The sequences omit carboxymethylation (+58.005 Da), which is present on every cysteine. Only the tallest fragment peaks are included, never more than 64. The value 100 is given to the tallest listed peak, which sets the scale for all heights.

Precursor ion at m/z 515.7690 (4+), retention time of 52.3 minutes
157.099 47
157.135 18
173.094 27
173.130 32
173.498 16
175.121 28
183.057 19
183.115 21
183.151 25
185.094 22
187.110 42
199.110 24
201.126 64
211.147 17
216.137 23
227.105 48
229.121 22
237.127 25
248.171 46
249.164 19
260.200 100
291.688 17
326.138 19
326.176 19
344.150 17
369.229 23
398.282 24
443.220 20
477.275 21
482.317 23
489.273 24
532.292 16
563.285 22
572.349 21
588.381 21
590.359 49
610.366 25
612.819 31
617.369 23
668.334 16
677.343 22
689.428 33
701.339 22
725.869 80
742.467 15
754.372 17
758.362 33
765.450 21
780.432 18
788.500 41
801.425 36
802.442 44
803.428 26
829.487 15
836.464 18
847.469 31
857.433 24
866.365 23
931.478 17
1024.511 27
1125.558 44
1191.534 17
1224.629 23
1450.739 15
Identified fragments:
ion	m/z
y_2	260.200
y_4	489.273
y_5	617.369
y_6	780.432
y_8	1024.511
y_9	1125.558
y_9²⁺	563.285
y_10	1224.629
y_10²⁺	612.819
y_11²⁺	677.343
y_12	1450.739
y_12²⁺	725.869
b_2	185.094
b_6	610.366
b_8	836.464
y_11-H2O²⁺	668.334
a_2	157.099
internal PEV	326.176
Possible peptides:
#1 SPSKPLPEVTDEYKNDLK, probability 99%
Modified residues: none
Molecular formula: C91H146N22O32
Theoretical neutral mass: 2059.0474 Da
Precursor mass error: -0.2 ppm
Residues whose order the peaks leave open: S1-P2, S3-L6, D11-E12, N15-D16, L17-K18

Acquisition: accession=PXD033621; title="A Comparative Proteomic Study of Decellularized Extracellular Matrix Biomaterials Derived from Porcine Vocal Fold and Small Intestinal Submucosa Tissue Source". This sample is of Sus scrofa origin. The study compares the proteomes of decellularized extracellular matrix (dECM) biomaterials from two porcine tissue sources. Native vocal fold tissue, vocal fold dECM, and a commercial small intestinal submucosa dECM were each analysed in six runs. Sample conditions: material: small intestinal submucosa; treatment: decellularized (commercial). Digested with trypsin. Spectra from Orbitrap Fusion.